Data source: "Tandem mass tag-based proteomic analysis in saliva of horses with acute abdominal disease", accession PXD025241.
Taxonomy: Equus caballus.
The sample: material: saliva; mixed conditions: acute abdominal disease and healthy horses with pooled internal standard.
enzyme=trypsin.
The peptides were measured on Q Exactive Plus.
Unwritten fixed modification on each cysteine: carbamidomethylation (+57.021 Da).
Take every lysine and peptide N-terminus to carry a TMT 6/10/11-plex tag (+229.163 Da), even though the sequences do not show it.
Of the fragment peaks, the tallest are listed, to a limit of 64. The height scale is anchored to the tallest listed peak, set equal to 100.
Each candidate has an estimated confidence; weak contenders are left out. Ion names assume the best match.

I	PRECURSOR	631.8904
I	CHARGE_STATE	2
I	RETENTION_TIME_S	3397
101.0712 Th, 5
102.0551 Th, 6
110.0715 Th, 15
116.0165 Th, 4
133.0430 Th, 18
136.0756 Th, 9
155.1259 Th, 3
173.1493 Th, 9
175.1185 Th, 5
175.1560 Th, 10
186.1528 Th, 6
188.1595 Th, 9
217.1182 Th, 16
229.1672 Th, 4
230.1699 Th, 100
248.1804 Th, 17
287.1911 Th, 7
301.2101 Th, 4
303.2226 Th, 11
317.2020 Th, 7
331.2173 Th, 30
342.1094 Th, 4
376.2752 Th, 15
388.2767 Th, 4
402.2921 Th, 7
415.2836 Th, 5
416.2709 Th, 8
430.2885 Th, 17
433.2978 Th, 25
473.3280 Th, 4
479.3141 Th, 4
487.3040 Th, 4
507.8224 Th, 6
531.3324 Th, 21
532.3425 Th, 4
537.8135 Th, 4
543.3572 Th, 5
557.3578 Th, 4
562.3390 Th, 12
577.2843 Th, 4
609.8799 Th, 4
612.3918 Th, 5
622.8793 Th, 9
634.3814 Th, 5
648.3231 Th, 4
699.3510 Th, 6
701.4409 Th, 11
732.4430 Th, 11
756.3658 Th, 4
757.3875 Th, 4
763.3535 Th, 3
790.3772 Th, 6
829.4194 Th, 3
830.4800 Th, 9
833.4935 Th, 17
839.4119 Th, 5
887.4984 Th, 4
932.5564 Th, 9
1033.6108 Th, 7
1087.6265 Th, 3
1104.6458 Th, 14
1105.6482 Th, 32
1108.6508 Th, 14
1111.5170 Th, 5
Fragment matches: y1+ at 376.2752, y2+ at 433.2978, y3+ at 562.3390, y5+ at 732.4430, y6+ at 833.4935, y7+ at 932.5564, b1+ at 331.2173, b2+ at 430.2885, b3+ at 531.3324, b5+ at 701.4409, b6+ at 830.4800, b7+ at 887.4984, y2-H2O+ at 415.2836, y2-NH3+ at 416.2709, b4-H2O+ at 612.3918, a1+ at 303.2226, a2+ at 402.2921, precursor-H2O++ at 622.8793, imm. E at 102.0551, whole tag at 230.1699
Best candidate: TVTVAEGK
Confidence: almost certain, 98%
Alternative assignments: none in contention
Elemental formula: C50[13C]8H101N11[15N]2O17 | Calculated monoisotopic mass: 1261.7647 Da | Error: +1.2 ppm | Intensity explained: 51% | From protein: Alpha-2-macroglobulin like 1 (A2ML1, F6YA47) | Organism: Equus caballus | Precursor neutral mass: 1261.766 Da | Residues whose order the peaks leave open: V4-A5